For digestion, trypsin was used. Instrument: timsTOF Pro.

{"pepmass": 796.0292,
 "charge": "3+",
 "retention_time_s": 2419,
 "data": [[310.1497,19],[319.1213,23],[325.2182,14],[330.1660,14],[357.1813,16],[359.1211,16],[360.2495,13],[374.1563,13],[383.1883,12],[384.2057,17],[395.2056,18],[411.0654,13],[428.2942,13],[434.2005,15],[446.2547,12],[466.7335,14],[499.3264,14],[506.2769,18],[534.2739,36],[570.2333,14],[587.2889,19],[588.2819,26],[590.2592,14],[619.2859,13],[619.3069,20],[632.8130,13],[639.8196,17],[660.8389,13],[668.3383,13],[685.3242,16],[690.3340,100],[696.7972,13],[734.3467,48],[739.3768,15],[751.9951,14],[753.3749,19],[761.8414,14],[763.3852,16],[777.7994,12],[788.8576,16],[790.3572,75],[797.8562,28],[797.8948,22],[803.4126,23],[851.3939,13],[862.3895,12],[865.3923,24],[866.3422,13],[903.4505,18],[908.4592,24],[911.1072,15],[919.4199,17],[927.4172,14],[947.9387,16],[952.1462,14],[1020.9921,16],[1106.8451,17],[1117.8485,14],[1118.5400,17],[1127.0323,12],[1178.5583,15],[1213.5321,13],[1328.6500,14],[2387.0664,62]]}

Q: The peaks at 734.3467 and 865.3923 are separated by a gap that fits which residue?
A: The interval measures 131.0456 and matches methionine (M), residue mass 131.0405.

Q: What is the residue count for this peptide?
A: It has 21 residues.

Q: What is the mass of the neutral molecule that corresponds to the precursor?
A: 2385.066 Da, the result of (m/z minus 1.00728) times 3.

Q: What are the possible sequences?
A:
1. HPEAVEAMMQSGWEIASHGYR	0.99

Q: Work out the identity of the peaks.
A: 310.15: y5^2+; 395.21: y3; 466.73: y8^2+; 506.28: a5; 534.27: b5; 588.28: y10^2+; 619.29: y5; 690.33: y6; 734.35: b7; 790.36: prec-17^3+; 803.41: y7; 862.39: y15^2+; 865.39: b8; 1118.54: y9